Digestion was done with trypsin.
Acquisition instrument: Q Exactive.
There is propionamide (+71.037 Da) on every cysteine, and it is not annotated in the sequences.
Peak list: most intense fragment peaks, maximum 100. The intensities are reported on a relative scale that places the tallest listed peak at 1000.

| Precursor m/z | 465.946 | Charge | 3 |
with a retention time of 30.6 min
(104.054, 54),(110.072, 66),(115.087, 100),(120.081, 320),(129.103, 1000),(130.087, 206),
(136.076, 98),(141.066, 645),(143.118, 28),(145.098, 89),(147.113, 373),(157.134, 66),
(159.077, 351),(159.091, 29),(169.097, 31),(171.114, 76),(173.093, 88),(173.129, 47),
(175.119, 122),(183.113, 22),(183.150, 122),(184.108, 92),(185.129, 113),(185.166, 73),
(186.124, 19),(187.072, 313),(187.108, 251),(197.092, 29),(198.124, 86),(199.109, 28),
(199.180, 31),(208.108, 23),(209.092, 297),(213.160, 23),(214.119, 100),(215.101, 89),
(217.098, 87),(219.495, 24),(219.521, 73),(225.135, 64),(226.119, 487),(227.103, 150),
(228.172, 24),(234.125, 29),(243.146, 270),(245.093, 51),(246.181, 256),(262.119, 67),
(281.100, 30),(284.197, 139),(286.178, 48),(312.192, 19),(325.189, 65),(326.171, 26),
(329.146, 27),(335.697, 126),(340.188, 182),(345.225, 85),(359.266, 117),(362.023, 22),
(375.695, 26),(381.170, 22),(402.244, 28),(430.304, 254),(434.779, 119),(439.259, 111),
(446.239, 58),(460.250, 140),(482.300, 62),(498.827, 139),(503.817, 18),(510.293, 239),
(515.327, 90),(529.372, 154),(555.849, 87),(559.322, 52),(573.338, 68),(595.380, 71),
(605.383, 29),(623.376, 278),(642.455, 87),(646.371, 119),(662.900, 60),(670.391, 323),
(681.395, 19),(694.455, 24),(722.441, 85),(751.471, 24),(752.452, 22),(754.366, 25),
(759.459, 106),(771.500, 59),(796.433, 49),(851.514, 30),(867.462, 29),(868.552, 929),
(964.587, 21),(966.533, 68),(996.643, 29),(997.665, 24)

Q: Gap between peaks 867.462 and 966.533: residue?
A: The separation is 99.071, consistent with valine (V) at residue mass 99.068.

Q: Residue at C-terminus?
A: Lysine (K).

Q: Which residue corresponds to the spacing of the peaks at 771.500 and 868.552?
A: Subtraction gives 97.052, which matches the residue mass of proline (P) (97.053).

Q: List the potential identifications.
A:
1. ADVNKPEIVALVK - 99%

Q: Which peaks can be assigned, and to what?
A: y1-H2O = 129.103 | y1-NH3 = 130.087 | y1 = 147.113 | a2 = 159.077 | b2 = 187.072 | y2-H2O = 228.172 | y2 = 246.181 | int(IVA) = 284.197 | int(DVN) = 329.146 | int(PEI) = 340.188 | y3 = 359.266 | y4 = 430.304 | y8++ = 434.779 | int(PEIV) = 439.259 | y9++ = 498.827 | int(PEIVA) = 510.293 | y5 = 529.372 | y10++ = 555.849 | y11++ = 605.383 | int(PEIVAL) = 623.376 | y6 = 642.455 | y12++ = 662.900 | y7 = 771.500 | b8 = 867.462 | y8 = 868.552 | b9 = 966.533 | y9 = 996.643
Looks chimeric with: FNPIDVAR (2+, m/z 466.25): y1 = 175.119 | b2 = 262.119 | y3 = 345.225 | y4 = 460.250 | y5 = 573.338 | y6 = 670.391